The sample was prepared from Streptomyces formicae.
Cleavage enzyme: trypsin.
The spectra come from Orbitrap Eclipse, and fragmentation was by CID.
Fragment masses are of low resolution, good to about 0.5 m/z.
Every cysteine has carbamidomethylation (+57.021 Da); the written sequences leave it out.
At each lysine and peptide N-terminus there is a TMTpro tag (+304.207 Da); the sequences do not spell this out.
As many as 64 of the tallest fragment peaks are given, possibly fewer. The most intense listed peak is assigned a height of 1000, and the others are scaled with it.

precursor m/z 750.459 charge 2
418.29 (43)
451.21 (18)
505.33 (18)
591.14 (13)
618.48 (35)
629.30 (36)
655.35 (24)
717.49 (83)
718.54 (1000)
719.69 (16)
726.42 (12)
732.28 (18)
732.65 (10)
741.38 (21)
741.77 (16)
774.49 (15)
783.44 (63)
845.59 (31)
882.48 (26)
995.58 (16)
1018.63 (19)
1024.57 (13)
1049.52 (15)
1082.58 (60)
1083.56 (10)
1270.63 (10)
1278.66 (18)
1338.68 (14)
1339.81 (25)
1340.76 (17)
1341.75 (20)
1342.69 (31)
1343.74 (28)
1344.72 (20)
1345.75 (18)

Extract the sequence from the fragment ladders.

Precursor m/z = 750.459, charge = 2+, neutral mass = 1498.903 Da.

y series, read from the C-terminus, beginning at water plus a proton (19.018):
y? 655.35: +636.33 = an unresolved gap
y? 783.44: +128.09 = a mass that would fit Q, or A + G
y? 882.48: +99.04 = V
y? 1082.58: +200.10 = a mass that would fit A + E, or L/I + S, or T + V
The whole peptide (MH+) lies 417.33 above the last y ion, matching L/I with the terminal +304.21

b ions, from the N-terminus, starting at a proton (1.007):
b1 418.29: +417.28 = L/I with the terminal +304.21
b2 505.33: +87.04 = S
b3 618.48: +113.15 = L/I
b4 717.49: +99.01 = V
b5 774.49: +57.00 = G
b6 845.59: +71.10 = A
Interval from the last b ion to the full peptide (MH+ less H2O): 636.31 = an unresolved gap

Partial sequence: LSLVGA{636.33}. Leu and Ile weigh the same, so both are written L.

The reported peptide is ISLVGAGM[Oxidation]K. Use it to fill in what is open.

636.33 Da is GM[Oxidation]K[TMTpro], whose residues add up to 636.359.
Peptide mass: 1498.904 Da (calculated).

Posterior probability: 0.99
Annotated peaks:
ion	m/z
b1	418.29
b2	505.33
b3	618.48
y3	655.35
b4	717.49
p-H2O^2	741.38
b5	774.49
y5	783.44
b6	845.59
y6	882.48
y8	1082.58
y8 isotope	1083.56